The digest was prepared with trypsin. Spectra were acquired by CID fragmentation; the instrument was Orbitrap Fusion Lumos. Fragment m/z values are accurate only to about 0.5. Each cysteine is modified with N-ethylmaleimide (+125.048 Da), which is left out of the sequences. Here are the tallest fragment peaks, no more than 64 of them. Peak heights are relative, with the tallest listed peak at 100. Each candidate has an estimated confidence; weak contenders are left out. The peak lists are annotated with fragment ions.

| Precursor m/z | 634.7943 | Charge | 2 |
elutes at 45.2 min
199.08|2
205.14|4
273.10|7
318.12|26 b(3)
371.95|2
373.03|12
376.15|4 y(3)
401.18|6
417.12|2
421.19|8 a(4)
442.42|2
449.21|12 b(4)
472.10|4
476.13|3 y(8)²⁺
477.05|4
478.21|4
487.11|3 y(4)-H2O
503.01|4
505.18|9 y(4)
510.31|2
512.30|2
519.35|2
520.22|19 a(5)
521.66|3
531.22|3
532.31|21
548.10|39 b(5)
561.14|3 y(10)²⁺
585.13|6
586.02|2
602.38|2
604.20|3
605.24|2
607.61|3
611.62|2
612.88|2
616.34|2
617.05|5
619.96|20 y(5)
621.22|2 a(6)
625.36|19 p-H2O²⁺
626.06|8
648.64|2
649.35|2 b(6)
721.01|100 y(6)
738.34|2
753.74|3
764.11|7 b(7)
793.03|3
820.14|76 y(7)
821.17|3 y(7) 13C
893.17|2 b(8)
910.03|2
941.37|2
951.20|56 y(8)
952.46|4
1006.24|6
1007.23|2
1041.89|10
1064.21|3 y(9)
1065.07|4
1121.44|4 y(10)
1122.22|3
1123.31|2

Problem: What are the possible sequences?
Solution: FGLMVTDENDK, probability 99%

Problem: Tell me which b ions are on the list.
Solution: b3, b4, b5, b6, b7 and b8.

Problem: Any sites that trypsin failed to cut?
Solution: None.